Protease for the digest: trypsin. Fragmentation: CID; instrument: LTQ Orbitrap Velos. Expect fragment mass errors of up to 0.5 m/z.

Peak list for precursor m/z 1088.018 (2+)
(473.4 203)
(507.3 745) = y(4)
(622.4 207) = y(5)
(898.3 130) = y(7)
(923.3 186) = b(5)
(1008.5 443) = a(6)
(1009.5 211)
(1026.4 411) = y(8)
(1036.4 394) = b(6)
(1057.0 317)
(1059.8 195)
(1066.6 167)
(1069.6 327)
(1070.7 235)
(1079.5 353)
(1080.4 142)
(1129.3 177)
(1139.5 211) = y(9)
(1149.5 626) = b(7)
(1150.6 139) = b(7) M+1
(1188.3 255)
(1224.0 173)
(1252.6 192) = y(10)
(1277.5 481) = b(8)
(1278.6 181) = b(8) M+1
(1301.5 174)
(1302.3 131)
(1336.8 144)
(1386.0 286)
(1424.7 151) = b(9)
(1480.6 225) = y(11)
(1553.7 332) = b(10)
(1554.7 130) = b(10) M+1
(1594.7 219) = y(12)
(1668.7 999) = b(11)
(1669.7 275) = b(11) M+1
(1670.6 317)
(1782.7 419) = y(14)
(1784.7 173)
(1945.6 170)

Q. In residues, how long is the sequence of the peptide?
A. It has 15 residues.

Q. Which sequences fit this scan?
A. (+229.16)-YGMNC(+125.05)LIQFEDFANR 99%

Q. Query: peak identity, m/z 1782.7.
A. m/z: 1782.7 | Ion: y(14) | Description: the last 14 residues (GMNCLIQFEDFANR), charge 1+